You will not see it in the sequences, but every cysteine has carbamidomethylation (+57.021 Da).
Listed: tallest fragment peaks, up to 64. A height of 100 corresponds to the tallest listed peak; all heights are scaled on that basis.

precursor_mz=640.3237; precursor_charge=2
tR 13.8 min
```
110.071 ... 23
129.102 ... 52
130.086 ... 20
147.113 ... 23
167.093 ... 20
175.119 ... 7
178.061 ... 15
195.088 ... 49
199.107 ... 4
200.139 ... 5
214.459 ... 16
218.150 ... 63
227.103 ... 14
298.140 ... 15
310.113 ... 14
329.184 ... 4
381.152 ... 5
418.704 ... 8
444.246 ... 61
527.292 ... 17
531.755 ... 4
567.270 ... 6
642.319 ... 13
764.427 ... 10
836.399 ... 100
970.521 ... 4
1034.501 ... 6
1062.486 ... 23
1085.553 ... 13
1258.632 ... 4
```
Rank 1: GHDAIRADPEAK, secure, 99%
PTMs: none
Calculated mass: 1278.6317 Da
Share of listed intensity explained: 87%
Cleavages seen: 6 of 11
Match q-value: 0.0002
Protein's organism: Dreissena polymorpha
Fragment assignments: 147.113 y1+; 218.150 y2+; 444.246 y4+; 970.521 y9+; 1085.553 y10+; 195.088 b2+; 310.113 b3+; 381.152 b4+; 836.399 b8+; 418.704 b8++; 1062.486 b10+; 531.755 b10++; 567.270 b11++; 129.102 y1-H2O+; 130.086 y1-NH3+; 200.139 y2-H2O+; 329.184 y3-H2O+; 167.093 a2+; 1034.501 a10+; 199.107 internal PE-CO; 227.103 internal PE; 298.140 internal PEA; 110.071 immonium H

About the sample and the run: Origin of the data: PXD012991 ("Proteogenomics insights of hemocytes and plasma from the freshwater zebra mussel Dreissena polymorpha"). Source organism: Dreissena polymorpha. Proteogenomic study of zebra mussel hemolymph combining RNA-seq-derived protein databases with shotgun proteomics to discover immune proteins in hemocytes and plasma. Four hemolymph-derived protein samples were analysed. The peptides come from proteins digested with trypsin. Spectrometer: Q Exactive.